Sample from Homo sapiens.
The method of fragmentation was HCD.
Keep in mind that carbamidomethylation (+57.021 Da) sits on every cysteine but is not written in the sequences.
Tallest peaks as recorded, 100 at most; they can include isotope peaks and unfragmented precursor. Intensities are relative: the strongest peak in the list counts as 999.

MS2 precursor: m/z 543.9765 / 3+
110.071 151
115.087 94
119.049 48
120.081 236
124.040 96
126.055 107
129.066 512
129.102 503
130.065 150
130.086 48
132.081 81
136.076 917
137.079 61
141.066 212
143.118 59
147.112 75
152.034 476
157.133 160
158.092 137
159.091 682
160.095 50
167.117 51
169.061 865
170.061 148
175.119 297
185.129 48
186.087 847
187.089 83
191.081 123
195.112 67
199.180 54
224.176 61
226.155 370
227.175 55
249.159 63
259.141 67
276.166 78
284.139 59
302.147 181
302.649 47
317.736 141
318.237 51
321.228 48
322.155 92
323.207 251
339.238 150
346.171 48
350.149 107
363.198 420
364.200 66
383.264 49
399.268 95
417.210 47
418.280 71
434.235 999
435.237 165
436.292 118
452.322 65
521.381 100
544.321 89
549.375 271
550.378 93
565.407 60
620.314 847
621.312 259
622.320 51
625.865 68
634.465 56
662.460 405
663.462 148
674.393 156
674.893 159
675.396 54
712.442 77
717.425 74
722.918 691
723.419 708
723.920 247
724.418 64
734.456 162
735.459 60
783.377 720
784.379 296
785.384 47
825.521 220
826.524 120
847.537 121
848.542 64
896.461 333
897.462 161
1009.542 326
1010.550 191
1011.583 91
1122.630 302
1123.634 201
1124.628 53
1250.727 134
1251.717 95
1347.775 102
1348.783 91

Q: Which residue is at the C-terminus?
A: Arginine (R)

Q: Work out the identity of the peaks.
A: [(175.119, "y1 +R"), (276.166, "y2 +T"), (363.198, "y3 +S"), (434.235, "y4 +A"), (620.314, "y5 +W"), (783.377, "y6 +Y"), (896.461, "y7 +I"), (1009.542, "y8 +L"), (1122.630, "y9 +L"), (1250.727, "y10 +K"), (625.865, "y10++"), (1347.775, "y11 +P"), (674.393, "y11++"), (722.918, "y12++ +P"), (186.087, "b2 +GQ"), (734.456, "b7"), (847.537, "b8 +I"), (259.141, "y2-NH3"), (346.171, "y3-NH3"), (417.210, "y4-NH3"), (302.147, "y5-NH3++"), (169.061, "b2-NH3"), (717.425, "b7-NH3"), (158.092, "a2"), (167.117, "internal PP-CO"), (195.112, "internal PP"), (199.180, "internal LL-CO"), (226.155, "internal PK"), (227.175, "internal LL"), (322.155, "internal YW-CO"), (323.207, "internal PPK"), (339.238, "internal PKL"), (350.149, "internal YW"), (436.292, "internal PPKL"), (452.322, "internal PKLL"), (549.375, "internal PPKLL"), (565.407, "internal PKLLI"), (662.460, "internal PPKLLI"), (136.076, "imm. Y"), (159.091, "imm. W"), (137.079, "imm. Y M+1"), (160.095, "imm. W M+1"), (187.089, "b2 M+1"), (302.649, "y5-NH3++ M+1"), (364.200, "y3 M+1"), (435.237, "y4 M+1"), (550.378, "internal PPKLL M+1"), (621.312, "y5 M+1"), (622.320, "y5 M+2"), (663.462, "internal PPKLLI M+1"), (674.893, "y11++ M+1"), (675.396, "y11++ M+2"), (723.419, "y12++ M+1"), (723.920, "y12++ M+2"), (724.418, "y12++ M+3"), (735.459, "b7 M+1"), (784.379, "y6 M+1"), (785.384, "y6 M+2"), (848.542, "b8 M+1"), (897.462, "y7 M+1"), (1010.550, "y8 M+1"), (1123.634, "y9 M+1"), (1124.628, "y9 M+2"), (1348.783, "y11 M+1")]

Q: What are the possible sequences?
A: GQPPKLLIYWASTR, high, 99%

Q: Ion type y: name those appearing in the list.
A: y1, y2, y3, y4, y5, y6, y7, y8, y9, y10, y11 and y12.